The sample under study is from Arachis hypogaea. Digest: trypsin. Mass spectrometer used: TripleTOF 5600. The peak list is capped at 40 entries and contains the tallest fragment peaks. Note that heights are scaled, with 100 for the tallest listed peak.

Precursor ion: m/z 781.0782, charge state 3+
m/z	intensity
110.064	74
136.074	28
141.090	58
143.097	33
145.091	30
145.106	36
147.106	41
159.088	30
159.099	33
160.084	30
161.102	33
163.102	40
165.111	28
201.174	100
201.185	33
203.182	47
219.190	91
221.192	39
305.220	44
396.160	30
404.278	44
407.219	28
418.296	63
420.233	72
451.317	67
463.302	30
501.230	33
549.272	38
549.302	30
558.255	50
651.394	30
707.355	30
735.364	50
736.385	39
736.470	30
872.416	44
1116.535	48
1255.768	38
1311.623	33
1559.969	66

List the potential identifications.
[iTRAQ8plex]-DEWHENLTFEEGVK[iTRAQ8plex]
ID confidence: very high

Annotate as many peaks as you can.
y1 at 451.317, b1 at 420.233, b2 at 549.272, b3 at 735.364, b4 at 872.416, b5++ at 501.230, b6++ at 558.255, b8-H2O at 1311.623, a3 at 707.355, Imm-W at 159.088

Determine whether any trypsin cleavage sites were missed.
Missed sites: 0.

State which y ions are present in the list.
y1.